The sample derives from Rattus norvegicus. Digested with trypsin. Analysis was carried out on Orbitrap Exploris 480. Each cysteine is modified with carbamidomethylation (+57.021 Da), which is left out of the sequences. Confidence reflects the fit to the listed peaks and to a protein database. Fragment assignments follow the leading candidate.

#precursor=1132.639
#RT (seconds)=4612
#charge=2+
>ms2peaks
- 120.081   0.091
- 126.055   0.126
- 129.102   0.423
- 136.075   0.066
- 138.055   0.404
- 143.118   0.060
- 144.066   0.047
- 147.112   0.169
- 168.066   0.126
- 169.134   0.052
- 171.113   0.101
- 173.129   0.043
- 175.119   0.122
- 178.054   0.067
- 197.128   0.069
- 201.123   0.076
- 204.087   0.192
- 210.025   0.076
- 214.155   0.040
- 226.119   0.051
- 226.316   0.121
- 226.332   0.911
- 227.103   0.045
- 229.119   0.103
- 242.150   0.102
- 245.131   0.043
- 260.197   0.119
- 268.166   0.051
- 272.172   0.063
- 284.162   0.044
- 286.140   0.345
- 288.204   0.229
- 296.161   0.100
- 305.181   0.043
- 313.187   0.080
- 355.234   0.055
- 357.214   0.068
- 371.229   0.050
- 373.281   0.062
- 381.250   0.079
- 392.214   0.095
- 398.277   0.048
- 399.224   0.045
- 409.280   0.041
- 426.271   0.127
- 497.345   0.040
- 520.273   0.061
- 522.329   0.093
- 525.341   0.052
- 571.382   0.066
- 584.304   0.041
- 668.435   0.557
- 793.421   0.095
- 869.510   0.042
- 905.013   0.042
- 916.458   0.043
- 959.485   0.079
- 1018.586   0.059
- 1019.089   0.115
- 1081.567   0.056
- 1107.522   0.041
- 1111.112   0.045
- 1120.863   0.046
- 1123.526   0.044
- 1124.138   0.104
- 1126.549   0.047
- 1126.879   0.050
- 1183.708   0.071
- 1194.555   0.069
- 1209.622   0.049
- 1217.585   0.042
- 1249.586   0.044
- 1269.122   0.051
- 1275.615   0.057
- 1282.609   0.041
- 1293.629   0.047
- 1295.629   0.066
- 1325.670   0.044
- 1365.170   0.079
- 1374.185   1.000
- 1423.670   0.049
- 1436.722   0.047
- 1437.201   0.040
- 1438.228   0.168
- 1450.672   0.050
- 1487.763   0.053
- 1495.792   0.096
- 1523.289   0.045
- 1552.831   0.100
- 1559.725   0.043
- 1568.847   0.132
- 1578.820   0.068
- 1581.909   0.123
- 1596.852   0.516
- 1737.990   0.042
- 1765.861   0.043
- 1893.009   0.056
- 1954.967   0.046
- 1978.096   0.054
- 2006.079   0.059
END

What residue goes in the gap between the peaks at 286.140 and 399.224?
Spacing 113.084 -> leucine or isoleucine (L/I), residue mass 113.084.

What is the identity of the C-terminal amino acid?
Lysine (K).

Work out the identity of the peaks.
y1 147.112
y2 260.197
y3 373.281
y5 571.382
y6 668.435
y11 1183.708
y16 1581.909
y18 1737.990
y18²⁺ 869.510
y22²⁺ 1018.586
b2 229.119
b3 286.140
b4 399.224
b7 584.304
b13 1081.567
b17 1495.792
b18 1596.852
y1-H2O 129.102
a2 201.123
a4 371.229
a18 1568.847
prec-NH3²⁺ 1124.138
internal LGA 242.150
internal TPP 296.161
internal PPTIL 522.329
Imm-F 120.081
y22²⁺+i 1019.089

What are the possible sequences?
VEGLGAGVGGAGRPFGLTPPTILK - 99%